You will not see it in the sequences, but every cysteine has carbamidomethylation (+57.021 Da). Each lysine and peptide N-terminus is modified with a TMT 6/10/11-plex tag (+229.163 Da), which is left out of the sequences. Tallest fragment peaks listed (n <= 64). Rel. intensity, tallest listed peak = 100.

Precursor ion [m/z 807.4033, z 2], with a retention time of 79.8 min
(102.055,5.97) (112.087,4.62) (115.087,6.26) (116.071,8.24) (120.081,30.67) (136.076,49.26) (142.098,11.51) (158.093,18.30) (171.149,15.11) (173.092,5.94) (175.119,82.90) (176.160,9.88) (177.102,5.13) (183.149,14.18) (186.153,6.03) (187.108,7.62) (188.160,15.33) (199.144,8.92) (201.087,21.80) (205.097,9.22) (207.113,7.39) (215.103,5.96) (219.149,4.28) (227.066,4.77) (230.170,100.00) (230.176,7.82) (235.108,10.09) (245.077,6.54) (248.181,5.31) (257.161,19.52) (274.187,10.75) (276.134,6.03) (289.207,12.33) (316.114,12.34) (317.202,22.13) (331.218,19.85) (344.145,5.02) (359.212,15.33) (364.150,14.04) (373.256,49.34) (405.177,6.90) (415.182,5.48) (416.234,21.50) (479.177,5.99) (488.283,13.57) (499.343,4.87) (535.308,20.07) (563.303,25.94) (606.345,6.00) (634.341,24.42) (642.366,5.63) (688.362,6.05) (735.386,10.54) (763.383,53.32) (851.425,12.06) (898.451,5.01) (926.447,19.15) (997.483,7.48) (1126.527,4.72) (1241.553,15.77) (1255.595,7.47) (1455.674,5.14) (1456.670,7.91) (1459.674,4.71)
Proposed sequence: EGFAEYAEDVVR (near certain)
Elemental formula: C69[13C]4H109N16[15N]O24
Monoisotopic mass: 1612.7936 Da
Precursor mass error: -1.0 ppm
Explained intensity: 84%
Bonds covered: 11 of 11
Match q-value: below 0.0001
Taxon: Drosophila melanogaster
Labelled peaks: immonium E 102.06, immonium R-NH3 112.09, immonium F 120.08, immonium Y 136.08, y1-NH3 158.09, internal VV-CO 171.15, internal AE-CO 173.09, y1 175.12, internal GF-CO 177.10, internal DV-CO 187.11, internal VV 199.14, internal AE 201.09, internal GF 205.10, internal YA-CO 207.11, internal DV 215.10, internal ED-H2O 227.07, intact tag 230.17, internal YA 235.11, internal ED 245.08, y2-NH3 257.16, y2 274.19, internal GFA 276.13, internal AED 316.11, a1 331.22, internal EDV 344.15, b1 359.21, internal AEY 364.15, y3 373.26, internal GFAE 405.18, internal AEDV 415.18, b2 416.23, internal YAED 479.18, y4 488.28, a3 535.31, b3 563.30, a4 606.35, b4 634.34, y6 688.36, a5 735.39, b5 763.38, y7 851.43, a6 898.45, b6 926.45, b7 997.48, b8 1126.53, b9 1241.55, y11 1255.60

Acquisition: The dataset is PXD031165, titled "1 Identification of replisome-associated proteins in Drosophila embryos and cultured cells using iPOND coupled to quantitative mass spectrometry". organism=Drosophila melanogaster. Sample details: material: whole embryos; time: 3-5 h after egg laying (post-MZT); extract: iPOND streptavidin pull-down of EdU-labelled nascent chromatin; multiplexed conditions: EdU pulse and thymidine chase replicates. Proteins were cut into peptides with trypsin. Precursors were fragmented using HCD.